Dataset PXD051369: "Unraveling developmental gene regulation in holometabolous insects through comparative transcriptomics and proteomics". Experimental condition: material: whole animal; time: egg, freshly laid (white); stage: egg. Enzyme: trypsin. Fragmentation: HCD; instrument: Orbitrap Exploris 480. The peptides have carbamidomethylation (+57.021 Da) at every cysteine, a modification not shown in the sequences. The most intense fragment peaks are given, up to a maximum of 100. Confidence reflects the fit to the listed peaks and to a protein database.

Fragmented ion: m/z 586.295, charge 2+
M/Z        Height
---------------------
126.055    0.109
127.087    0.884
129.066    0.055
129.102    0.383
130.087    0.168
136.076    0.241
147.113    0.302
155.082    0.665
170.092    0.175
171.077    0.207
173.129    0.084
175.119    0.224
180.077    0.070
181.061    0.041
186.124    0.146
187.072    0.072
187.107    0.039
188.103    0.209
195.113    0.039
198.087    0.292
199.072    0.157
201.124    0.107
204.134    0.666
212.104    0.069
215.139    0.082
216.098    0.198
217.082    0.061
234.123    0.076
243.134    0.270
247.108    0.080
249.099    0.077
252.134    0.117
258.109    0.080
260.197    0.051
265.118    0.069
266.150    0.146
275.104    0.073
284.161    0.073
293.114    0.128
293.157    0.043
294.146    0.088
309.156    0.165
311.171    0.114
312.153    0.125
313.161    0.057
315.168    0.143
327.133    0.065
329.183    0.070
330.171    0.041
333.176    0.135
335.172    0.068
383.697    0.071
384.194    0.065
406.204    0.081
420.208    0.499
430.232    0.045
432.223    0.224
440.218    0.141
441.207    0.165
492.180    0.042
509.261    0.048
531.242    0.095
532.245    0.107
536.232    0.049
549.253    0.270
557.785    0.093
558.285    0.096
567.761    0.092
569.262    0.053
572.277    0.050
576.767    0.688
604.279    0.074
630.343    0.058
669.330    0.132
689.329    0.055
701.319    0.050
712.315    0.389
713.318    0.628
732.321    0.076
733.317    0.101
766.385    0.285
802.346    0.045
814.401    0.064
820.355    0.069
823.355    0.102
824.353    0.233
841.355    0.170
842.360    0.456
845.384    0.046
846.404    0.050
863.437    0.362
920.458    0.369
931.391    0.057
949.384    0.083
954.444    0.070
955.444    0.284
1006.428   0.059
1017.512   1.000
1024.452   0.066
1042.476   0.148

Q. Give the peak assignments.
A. 175.119 [y1 +R], 572.277 [y5], 669.330 [y6 +P], 335.172 [y6^2], 766.385 [y7 +P], 383.697 [y7^2], 863.437 [y8 +P], 432.223 [y8^2], 920.458 [y9 +G], 1017.512 [y10 +P], 509.261 [y10^2], 557.785 [y11^2 +P], 155.082 [b2 +GP], 252.134 [b3 +P], 309.156 [b4 +G], 406.204 [b5 +P], 846.404 [y8-17], 234.123 [b3-18], 127.087 [a2], 558.285 [y11^2 iso1]

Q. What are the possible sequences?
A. GPPGPPPPNADR - 99%

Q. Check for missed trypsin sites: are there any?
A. It has none.